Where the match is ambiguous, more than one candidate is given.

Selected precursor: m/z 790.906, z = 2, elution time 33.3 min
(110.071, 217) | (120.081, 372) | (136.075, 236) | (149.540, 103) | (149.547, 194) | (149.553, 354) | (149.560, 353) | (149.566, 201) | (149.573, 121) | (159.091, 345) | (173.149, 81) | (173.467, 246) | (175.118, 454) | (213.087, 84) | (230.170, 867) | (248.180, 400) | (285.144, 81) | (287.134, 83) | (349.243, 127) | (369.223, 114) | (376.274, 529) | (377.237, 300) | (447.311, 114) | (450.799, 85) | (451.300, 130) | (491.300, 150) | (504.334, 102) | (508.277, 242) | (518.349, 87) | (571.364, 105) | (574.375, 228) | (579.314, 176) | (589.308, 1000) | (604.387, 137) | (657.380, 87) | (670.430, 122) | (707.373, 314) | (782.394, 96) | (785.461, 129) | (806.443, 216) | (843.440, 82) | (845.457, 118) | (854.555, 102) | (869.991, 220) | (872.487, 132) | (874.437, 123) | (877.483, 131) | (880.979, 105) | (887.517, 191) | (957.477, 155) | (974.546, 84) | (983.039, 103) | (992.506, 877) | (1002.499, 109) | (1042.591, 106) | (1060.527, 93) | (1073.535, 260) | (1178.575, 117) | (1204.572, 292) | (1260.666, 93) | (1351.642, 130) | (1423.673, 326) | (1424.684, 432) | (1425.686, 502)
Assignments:
120.081	F immonium
159.091	W immonium
175.118	y1
230.170	tag ion
287.134	y2-NH3
349.243	a1
377.237	b1
508.277	b2
579.314	b3
589.308	y4
707.373	b4
782.394	p-NH3++
806.443	b5
874.437	y7
877.483	b6
992.506	b7
1002.499	y8
1073.535	y9
1178.575	b8
1204.572	y10
Candidate: [+229.1629]-FMAQVADWVER (high)
Modifications: a TMT 6/10/11-plex tag on the N-terminus
Formula: C69[13C]4H110N17[15N]O19S
Monoisotopic mass: 1579.8020 Da
Bonds covered: 9 of 10
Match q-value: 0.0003
Residues whose order the peaks leave open: V9-E10
Further peaks fit a co-eluting peptide: [+229.1629]-EVIVDSLGNLQSPWLDK[+229.1629] (3+), giving y1 376.274, y2 491.300, b3 571.364, y3 604.387, b4 670.430, b5 785.461, b6 872.487, y5 887.517, y6 974.546, b8 1042.591

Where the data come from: Sampled organism(s): Thermochaetoides thermophila. Recorded for this sample: strain: CGMCC 3.17990; material: mycelium; medium: CCM medium; time: 3 days growth; temperature: 30, 50 and 55 °C mixed in one TMT set; fraction: 7. Peptides were produced with trypsin as the protease. Data were collected with HCD fragmentation on Q Exactive Plus.